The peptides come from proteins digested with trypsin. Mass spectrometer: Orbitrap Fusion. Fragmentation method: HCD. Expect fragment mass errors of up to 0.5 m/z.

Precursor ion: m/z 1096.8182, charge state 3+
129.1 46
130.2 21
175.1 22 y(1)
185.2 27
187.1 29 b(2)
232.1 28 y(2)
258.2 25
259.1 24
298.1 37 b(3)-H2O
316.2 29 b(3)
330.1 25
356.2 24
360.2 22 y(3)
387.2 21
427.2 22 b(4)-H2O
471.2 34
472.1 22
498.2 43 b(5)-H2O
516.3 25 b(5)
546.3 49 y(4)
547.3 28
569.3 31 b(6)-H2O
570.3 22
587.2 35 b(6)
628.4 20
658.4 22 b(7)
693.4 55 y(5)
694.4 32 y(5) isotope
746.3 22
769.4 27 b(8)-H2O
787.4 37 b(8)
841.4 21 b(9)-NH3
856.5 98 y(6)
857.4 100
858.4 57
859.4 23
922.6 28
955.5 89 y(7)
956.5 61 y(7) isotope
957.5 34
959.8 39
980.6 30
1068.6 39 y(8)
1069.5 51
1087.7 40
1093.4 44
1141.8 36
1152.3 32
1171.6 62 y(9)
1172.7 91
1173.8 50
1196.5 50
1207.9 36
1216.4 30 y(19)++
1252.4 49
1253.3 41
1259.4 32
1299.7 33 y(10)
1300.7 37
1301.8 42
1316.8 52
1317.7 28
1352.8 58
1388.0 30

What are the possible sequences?
EGEEAAAEAEEKQPEEDFQCIVYFWQGR [99%]